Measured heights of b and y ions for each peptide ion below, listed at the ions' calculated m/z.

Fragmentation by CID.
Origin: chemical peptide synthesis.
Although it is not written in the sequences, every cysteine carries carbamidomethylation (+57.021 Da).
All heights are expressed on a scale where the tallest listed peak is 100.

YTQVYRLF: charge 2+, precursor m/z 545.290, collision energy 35
166.086 12 y1
265.118 23 b2
279.170 21 y2
349.205 2 y5(2+)
393.177 25 b3
406.208 7 b6(2+)
413.235 57 y6(2+)
435.271 27 y3
462.751 99 b7(2+)
463.758 28 y7(2+)
492.245 55 b4
598.335 100 y4
655.309 14 b5
697.403 74 y5
811.410 30 b6
825.462 67 y6
924.494 38 b7
926.509 8 y7

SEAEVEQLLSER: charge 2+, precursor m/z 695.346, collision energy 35
217.082 5 b2
288.119 5 b3
304.162 9 y2
373.214 7 y6(2+)
391.194 100 y3
417.162 11 b4
487.269 1 y8(2+)
504.278 35 y4
516.230 17 b5
587.309 19 y10(2+)
617.362 18 y5
645.273 12 b6
651.830 3 y11(2+)
745.420 22 y6
773.331 8 b7
874.463 55 y7
886.415 27 b8
973.531 29 y8
999.499 77 b9
1086.531 11 b10
1102.574 10 y9
1173.611 11 y10
1215.574 3 b11

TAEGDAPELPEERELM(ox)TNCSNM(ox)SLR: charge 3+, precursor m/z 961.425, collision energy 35
474.183 2 b5
545.220 5 b6
723.345 1 y6
819.386 1 b15(2+)
822.369 2 y13(2+)
883.376 4 y7
884.400 7 b9
886.890 2 y14(2+)
892.904 2 b16(2+)
943.428 2 b17(2+)
997.419 1 y8
1000.449 38 b18(2+)
1056.480 9 y17(2+)
1098.467 2 y9
1121.001 4 y18(2+)
1169.527 100 y19(2+)
1205.046 23 y20(2+)
1245.502 1 y10
1254.520 1 b22(2+)
1262.559 6 y21(2+)
1291.070 18 y22(2+)
1355.591 8 y23(2+)

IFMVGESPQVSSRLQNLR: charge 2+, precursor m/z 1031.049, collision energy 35
392.200 9 b3
402.246 10 y3
491.269 4 b4
530.305 9 y4
548.290 1 b5
600.844 4 y10(2+)
643.389 24 y5
649.370 22 y11(2+)
677.333 4 b6
692.886 100 y12(2+)
709.858 2 b13(2+)
757.408 9 y13(2+)
764.365 8 b7
766.401 1 b14(2+)
785.918 14 y14(2+)
799.490 8 y6
830.430 4 b15(2+)
835.453 20 y15(2+)
861.417 4 b8
886.522 7 y7
887.451 3 b16(2+)
900.973 23 y16(2+)
943.993 4 b17(2+)
973.554 16 y8
974.507 16 y17(2+)
989.476 17 b9
1072.622 3 y9
1088.544 13 b10
1175.577 2 b11
1200.681 1 y10
1262.609 4 b12
1297.734 10 y11
1384.766 8 y12
1418.710 12 b13
1513.808 3 y13
1531.794 11 b14
1570.830 3 y14
1659.852 8 b15
1669.898 2 y15
1773.895 8 b16
1800.938 1 y16
1886.979 21 b17